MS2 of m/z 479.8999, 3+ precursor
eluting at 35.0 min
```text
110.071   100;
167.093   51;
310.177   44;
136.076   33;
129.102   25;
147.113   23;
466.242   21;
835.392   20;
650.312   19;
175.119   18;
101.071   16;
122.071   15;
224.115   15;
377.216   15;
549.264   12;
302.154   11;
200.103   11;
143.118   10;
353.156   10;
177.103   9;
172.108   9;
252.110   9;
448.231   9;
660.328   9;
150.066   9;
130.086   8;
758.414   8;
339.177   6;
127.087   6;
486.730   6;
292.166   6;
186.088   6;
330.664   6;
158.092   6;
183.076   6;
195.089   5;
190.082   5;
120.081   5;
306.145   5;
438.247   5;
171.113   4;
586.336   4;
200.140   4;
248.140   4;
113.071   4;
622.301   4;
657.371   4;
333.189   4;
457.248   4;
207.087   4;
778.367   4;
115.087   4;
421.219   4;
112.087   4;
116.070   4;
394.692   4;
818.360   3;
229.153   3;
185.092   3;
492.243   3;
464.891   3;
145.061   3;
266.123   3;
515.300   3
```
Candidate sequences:
- (+57.02)-HGTIHGQTGDTTR (prob. 0.65)
- H(+57.02)GTIHGQTGDTTR (prob. 0.25)
The site of the modification is ambiguous.
Protein's organism: Homo sapiens
Peaks accounted for, assuming the first: [(175.12, "y1"), (377.22, "y3"), (492.24, "y4"), (549.26, "y5"), (650.31, "y6"), (778.37, "y7"), (835.39, "y8"), (486.73, "y9++"), (622.30, "y12++"), (195.09, "b1"), (252.11, "b2"), (353.16, "b3"), (466.24, "b4"), (302.15, "b5++"), (660.33, "b6"), (330.66, "b6++"), (394.69, "b7++"), (158.09, "y1-NH3"), (818.36, "y8-NH3"), (448.23, "b4-H2O"), (167.09, "a1"), (224.12, "a2"), (438.25, "a4"), (186.09, "GQ internal"), (101.07, "imm(Q)"), (110.07, "imm(H)"), (112.09, "imm(R-NH3)")]

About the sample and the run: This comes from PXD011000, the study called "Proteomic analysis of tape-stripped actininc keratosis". The sample was obtained from Homo sapiens. Sample details: material: skin stratum corneum (tape strip); clinical group: actinic keratosis lesion. Proteolysis was carried out with trypsin. Spectra were acquired by HCD fragmentation; the instrument was Q Exactive.